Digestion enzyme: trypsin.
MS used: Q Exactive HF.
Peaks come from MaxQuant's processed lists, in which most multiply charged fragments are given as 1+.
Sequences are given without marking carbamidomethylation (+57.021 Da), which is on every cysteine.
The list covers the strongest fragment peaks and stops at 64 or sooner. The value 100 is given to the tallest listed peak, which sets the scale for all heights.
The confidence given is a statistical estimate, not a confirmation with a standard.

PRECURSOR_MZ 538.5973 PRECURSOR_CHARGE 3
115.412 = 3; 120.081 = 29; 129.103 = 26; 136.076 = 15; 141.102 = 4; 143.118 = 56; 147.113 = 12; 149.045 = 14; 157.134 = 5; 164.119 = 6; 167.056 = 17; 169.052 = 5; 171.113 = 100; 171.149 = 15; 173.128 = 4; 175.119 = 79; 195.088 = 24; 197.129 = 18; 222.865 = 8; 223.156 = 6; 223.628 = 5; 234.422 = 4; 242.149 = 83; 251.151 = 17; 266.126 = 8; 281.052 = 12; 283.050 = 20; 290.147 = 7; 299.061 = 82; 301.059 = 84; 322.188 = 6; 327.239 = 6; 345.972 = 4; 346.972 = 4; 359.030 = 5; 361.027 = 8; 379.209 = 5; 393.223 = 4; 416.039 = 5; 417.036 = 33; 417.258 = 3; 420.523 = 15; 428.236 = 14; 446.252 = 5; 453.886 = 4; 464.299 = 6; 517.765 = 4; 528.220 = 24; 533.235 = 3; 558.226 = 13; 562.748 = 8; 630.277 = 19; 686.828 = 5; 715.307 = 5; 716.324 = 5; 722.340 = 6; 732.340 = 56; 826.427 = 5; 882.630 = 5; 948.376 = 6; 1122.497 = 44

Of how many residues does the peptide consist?
Length: 15 residues.

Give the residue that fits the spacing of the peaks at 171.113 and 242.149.
The gap amounts to 71.036; the matching residue is alanine (A) at residue mass 71.037.

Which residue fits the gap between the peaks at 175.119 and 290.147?
The spacing comes out at 115.028. That corresponds to aspartate (D), residue mass 115.027.

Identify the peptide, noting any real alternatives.
VAALHGAFDGNDRDR
Estimated probability: 99%

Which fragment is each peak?
  171.113 b2
  242.149 b3
  175.119 y1
  143.118 a2
  732.340 y6
  1122.497 y10
  120.081 immonium F
  195.088 int(HG)
  630.277 y11^2
  251.151 int(LH)
  428.236 y3-H2O
  266.126 int(HGA)
  290.147 y2
  322.188 int(ALH)
  722.340 y13^2
  223.156 int(LH-CO)
  686.828 y12^2
  223.628 y3^2
  446.252 y3
  379.209 int(ALHG)
  715.307 y6-NH3
  393.223 int(AALH)
  533.235 y9^2

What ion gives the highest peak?
m/z 171.113: b2, the first 2 residues (VA), charge 1+.

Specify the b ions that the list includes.
b2 and b3.

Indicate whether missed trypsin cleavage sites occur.
Cleavage was missed after R13, for a total of 1.

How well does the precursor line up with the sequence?
With a calculated m/z of 538.5975, the error comes to -0.3 ppm.